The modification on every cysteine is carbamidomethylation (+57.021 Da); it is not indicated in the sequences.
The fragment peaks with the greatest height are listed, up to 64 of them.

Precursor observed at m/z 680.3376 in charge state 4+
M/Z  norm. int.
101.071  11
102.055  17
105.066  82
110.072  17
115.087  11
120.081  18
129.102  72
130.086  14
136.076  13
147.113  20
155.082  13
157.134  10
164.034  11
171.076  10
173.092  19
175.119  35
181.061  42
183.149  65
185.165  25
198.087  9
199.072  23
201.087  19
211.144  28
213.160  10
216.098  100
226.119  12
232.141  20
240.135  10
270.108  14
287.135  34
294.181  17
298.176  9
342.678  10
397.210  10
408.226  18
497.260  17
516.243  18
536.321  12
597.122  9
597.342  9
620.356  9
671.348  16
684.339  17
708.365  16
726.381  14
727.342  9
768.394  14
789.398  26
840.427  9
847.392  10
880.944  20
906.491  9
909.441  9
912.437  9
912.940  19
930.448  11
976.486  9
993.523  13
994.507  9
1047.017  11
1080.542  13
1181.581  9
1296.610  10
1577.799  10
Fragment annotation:
  216.098 b2
  129.102 y1-H2O
  287.135 b3
  789.398 y14^2
  199.072 b2-NH3
  147.113 y1
  120.081 immonium F
  408.226 y3
  102.055 immonium E
  684.339 y12^2
  294.181 y2
  497.260 y8^2
  768.394 y21^3
  270.108 b3-NH3
  130.086 y1-NH3
  1080.542 y9
  993.523 y8
  536.321 y4
  101.071 immonium Q
  1047.017 y19^2
  1296.610 y11
  397.210 internal PLAD
  1577.799 y14
  198.087 b2-H2O
  906.491 y7
  909.441 y16-NH3^2
  976.486 y8-NH3
  994.507 b10-H2O
  298.176 internal PLS
  1181.581 y10
Potential peptides:
1. SQAEPLSGNKEPLADTSSNQQKNFK | 99%
Molecular formula: C114H184N34O43
Calculated mass: 2717.3257 Da
Bonds covered: 15 of 24
Protein match: YLP motif-containing protein 1 (YLPM1, P49750)
Residues: 854-878
Species: Homo sapiens
Neutral mass: 2717.321 Da
Order not shown by the fragments: S1-Q2, P5-L6, S7-E11, P12-L13, N19-Q21

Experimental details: Organism: Homo sapiens. Experimental condition: material: peripheral blood mononuclear cells; treatment: inflammatory stimulation plus dexamethasone; extract: nuclear proteins; method: Q Exactive LC-MS/MS. Digest: trypsin. These are HCD spectra.